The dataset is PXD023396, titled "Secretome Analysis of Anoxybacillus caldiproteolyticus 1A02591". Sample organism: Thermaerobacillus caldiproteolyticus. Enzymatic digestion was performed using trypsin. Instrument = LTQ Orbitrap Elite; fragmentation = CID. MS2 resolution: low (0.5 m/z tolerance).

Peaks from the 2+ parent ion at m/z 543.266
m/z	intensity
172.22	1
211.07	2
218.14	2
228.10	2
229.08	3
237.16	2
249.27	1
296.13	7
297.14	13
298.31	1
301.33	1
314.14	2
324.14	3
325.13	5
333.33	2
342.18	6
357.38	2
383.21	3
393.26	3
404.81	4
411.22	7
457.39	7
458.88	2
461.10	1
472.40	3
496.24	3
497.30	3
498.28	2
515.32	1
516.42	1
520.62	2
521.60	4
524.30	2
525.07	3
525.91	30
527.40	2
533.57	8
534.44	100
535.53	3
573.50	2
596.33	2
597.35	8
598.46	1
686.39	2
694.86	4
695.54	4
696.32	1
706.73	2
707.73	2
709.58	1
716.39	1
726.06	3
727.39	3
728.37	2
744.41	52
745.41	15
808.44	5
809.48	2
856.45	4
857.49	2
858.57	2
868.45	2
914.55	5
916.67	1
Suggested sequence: GNGIFTYDAK, 99%
PTMs: none
Elemental formula: C49H72N12O16
Calculated mass: 1084.5189 Da
Explained intensity: 56%
Cleavages seen: 6 of 9
Protein match: Neutral metalloproteinase (HNR31_000623, A0A7V9Z4I5)
Taxon: Thermaerobacillus caldiproteolyticus
Neutral mass: 1084.517 Da
Order not fixed by the main ion series: G1-N2, D8-K10
What each peak is: 333.33 (y3); 496.24 (y4); 597.35 (y5); 744.41 (y6); 914.55 (y8); 229.08 (b3); 342.18 (b4); 727.39 (y6-NH3); 211.07 (b3-H2O); 324.14 (b4-H2O); 325.13 (b4-NH3); 314.14 (a4); 534.44 (prec-H2O++); 598.46 (y5 M+1); 745.41 (y6 M+1)